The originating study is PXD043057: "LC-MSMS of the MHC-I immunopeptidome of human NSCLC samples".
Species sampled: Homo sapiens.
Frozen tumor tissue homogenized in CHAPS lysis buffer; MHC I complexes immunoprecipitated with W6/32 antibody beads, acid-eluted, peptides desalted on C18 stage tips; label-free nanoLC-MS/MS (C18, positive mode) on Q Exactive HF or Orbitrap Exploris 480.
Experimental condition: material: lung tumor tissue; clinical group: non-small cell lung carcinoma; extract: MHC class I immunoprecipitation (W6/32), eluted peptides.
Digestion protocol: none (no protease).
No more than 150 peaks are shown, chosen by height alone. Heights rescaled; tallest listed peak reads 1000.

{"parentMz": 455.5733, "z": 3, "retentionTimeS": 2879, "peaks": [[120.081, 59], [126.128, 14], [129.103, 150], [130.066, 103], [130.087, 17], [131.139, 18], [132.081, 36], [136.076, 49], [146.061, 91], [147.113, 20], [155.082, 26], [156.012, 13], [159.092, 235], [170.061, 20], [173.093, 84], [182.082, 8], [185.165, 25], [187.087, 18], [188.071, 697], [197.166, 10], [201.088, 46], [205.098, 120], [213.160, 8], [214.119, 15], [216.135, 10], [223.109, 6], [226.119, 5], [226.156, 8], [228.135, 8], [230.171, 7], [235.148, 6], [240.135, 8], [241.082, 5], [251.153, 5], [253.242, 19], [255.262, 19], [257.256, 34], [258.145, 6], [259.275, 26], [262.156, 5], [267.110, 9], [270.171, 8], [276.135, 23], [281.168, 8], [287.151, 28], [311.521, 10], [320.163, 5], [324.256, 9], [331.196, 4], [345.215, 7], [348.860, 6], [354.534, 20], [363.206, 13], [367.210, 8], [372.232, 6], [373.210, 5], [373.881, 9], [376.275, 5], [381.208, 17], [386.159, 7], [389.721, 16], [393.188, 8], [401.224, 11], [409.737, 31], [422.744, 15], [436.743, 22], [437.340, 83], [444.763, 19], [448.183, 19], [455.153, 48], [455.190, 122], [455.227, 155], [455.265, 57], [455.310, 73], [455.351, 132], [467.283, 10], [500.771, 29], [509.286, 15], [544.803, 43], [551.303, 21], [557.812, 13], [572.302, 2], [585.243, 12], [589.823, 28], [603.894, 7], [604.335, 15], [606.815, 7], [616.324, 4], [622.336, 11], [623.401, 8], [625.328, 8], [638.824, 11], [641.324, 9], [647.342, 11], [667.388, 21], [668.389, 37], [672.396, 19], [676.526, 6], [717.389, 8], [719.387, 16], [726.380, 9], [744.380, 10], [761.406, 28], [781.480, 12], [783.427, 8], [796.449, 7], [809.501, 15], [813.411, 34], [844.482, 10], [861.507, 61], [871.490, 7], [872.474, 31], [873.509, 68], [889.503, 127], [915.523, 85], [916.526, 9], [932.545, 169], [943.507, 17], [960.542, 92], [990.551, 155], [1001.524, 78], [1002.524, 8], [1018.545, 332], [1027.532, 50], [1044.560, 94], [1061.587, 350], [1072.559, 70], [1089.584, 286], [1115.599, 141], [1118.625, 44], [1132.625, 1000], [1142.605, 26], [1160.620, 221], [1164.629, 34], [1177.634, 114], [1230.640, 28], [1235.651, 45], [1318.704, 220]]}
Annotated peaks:
| m/z | ion |
|---|---|
| 120.08 | F immonium |
| 159.09 | W immonium |
| 173.09 | a2 |
| 187.09 | y1-H2O |
| 201.09 | b2 |
| 205.10 | y1 |
| 276.14 | y2 |
| 320.16 | a3 |
| 381.21 | b6++ |
| 436.74 | b7-NH3++ |
| 500.77 | b8-H2O++ |
| 509.29 | y8++ |
| 572.30 | b10-NH3++ |
| 638.82 | y10-NH3++ |
| 647.34 | y10++ |
| 744.38 | b6-NH3 |
| 761.41 | b6 |
| 861.51 | a7 |
| 871.49 | b7-H2O |
| 872.47 | b7-NH3 |
| 889.50 | b7 |
| 990.55 | a8 |
| 1001.52 | b8-NH3 |
| 1002.52 | b8-NH3 13C |
| 1018.55 | b8 |
| 1061.59 | a9 |
| 1072.56 | b9-NH3 |
| 1089.58 | b9 |
| 1132.63 | a10 |
| 1142.61 | b10-H2O |
| 1160.62 | b10 |
| 1164.63 | y9 |
Top hit: AEFRTRKEAAW
Match probability: 0.99
Close rivals: none in contention
Mods: none
Calculated monoisotopic mass: 1363.6997 Da
Matched intensity: 47%
Bond coverage: 8 of 10
Observed mass: 1363.698 Da